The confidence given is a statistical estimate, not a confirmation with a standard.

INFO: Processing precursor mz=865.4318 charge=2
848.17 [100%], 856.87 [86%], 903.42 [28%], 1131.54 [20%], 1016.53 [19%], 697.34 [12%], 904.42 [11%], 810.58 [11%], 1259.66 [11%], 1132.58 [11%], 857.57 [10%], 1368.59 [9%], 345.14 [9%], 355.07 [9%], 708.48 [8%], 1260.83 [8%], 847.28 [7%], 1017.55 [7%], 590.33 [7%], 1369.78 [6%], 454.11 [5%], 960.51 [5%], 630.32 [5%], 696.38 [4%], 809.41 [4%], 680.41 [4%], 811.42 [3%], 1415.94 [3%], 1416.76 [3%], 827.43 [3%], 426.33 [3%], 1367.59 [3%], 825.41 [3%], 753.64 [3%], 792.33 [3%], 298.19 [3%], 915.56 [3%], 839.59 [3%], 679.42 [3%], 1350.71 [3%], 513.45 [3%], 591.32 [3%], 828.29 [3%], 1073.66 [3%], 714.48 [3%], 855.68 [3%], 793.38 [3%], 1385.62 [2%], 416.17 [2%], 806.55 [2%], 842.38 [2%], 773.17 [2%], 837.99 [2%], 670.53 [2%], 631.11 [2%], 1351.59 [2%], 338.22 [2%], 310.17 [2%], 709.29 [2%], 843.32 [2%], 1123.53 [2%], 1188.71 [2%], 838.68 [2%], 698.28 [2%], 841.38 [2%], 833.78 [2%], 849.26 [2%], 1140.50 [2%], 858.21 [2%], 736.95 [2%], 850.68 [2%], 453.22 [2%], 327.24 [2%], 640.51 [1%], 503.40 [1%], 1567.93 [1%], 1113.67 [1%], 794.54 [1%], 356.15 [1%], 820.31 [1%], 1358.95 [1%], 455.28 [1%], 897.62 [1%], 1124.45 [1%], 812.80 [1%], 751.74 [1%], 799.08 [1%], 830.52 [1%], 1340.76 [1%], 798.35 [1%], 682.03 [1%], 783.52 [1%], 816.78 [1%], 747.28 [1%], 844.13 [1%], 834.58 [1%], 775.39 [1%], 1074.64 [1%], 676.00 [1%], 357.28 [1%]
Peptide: QE[Carbamidomethyl]GVKDLPSESSAPTK (confidence 45%); else [Carbamidomethyl]-QEGVKDLPSESSAPTK (confidence 25%)
Labelled peaks, taking the likeliest candidate:
* 298.19 = b2-NH3
* 345.14 = y3
* 355.07 = b3-NH3
* 356.15 = b3-NH3 M+1
* 416.17 = y4
* 454.11 = b4-NH3
* 455.28 = b4-NH3 M+1
* 590.33 = y6
* 591.32 = y6 M+1
* 630.32 = y12²⁺
* 696.38 = b6-H2O
* 697.34 = b6-NH3
* 698.28 = b6-NH3 M+1
* 708.48 = y14²⁺
* 714.48 = b6
* 809.41 = b7-H2O
* 810.58 = b7-NH3
* 811.42 = b7-NH3 M+1
* 827.43 = b7
* 856.87 = precursor-H2O²⁺
* 903.42 = y9
* 904.42 = y9 M+1
* 1016.53 = y10
* 1017.55 = y10 M+1
* 1131.54 = y11
* 1132.58 = y11 M+1
* 1259.66 = y12
* 1260.83 = y12 M+1
* 1367.59 = b13-H2O
* 1368.59 = b13-NH3
* 1369.78 = b13-NH3 M+1
* 1385.62 = b13

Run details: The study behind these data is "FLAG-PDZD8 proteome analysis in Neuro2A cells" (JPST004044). The sample material stems from Mus musculus. The sample was digested using trypsin. What were the spectra measured on? LTQ Orbitrap. Fragment tolerance: 0.5 m/z.